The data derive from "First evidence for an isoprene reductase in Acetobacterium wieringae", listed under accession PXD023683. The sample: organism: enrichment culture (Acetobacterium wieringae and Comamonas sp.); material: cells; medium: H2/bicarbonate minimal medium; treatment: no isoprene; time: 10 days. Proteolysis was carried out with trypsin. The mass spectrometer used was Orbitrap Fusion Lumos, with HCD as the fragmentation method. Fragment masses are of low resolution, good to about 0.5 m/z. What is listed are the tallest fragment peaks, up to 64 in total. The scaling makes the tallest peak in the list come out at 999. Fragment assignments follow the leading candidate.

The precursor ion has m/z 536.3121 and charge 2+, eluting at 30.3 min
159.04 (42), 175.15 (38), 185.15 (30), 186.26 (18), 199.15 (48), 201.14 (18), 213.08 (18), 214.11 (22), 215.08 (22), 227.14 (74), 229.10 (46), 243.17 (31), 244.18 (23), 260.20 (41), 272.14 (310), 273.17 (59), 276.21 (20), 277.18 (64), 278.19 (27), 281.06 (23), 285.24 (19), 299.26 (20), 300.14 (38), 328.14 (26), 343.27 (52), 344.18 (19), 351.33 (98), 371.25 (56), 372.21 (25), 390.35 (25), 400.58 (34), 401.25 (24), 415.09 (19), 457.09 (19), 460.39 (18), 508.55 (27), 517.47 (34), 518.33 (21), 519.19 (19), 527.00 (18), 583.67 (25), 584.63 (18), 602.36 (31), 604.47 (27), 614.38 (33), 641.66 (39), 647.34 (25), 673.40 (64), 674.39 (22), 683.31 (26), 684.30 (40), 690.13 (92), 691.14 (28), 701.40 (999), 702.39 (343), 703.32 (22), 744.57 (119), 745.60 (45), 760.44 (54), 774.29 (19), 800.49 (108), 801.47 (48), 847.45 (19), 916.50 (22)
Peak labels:
- y1, 175.15
- y2, 276.21
- y4, 517.47
- y5, 604.47
- y6, 701.40
- y6²⁺, 351.33
- y7, 800.49
- b2, 159.04
- b3, 272.14
- a4, 343.27
- y6 isotope, 702.39
- y7 isotope, 801.47
Peptide: TGLVPSQITR, very high
PTMs: none; Chemical formula: C46H82N14O15; Calculated monoisotopic mass: 1070.6084 Da; Precursor mass error: +1.2 ppm; Intensity explained: 55%; Bond coverage: 7 of 9; Neutral mass: 1070.610 Da; Order taken from the database: T1-G2, Q7-I8